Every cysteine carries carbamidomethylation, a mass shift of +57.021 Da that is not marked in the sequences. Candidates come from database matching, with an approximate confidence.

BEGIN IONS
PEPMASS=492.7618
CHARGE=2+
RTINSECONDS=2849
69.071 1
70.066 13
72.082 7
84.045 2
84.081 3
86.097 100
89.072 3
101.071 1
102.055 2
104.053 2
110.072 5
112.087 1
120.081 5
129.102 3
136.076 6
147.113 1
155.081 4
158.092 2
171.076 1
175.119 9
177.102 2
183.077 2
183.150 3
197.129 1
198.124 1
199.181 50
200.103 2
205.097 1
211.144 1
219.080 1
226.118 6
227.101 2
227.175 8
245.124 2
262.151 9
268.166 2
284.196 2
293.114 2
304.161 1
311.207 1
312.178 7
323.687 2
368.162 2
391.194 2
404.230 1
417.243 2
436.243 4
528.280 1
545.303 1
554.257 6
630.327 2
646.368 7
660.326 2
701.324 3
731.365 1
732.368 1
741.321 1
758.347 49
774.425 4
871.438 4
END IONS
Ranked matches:
#1 LIGFYESR (prob. 99%)
PTMs: none | Formula: C46H69N11O13 | Matched intensity: 72% | Bond coverage: 7 of 7 | Species: Myxococcus xanthus | Observed mass: 983.509 Da | Residues the ladder does not order: none
Fragment annotation: E-H2O immonium at 84.045, L/I immonium at 86.097, E immonium at 102.055, R-NH3 immonium at 112.087, F immonium at 120.081, Y immonium at 136.076, y1-NH3 at 158.092, y1 at 175.119, internal GF-CO at 177.102, a2 at 199.181, internal GF at 205.097, b2 at 227.175, y2-NH3 at 245.124, y2 at 262.151, b3 at 284.196, internal YE at 293.114, internal GFY at 368.162, y3 at 391.194, y4 at 554.257, y5 at 701.324, y6-NH3 at 741.321, y6 at 758.347, y7 at 871.438
Probable second peptide in the scan: KQFPELADQLER [z=3] - y2 at 304.161, b3 at 404.230, y3 at 417.243, y4 at 545.303, b5 at 630.327, y5 at 660.326, y6 at 731.365

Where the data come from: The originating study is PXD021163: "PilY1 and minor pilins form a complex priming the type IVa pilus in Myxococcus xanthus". Sample origin: Myxococcus xanthus DK 1622. Recorded for this sample: strain: DK1622 derivative. Digestion of the proteins employed trypsin. The instrument was Q Exactive.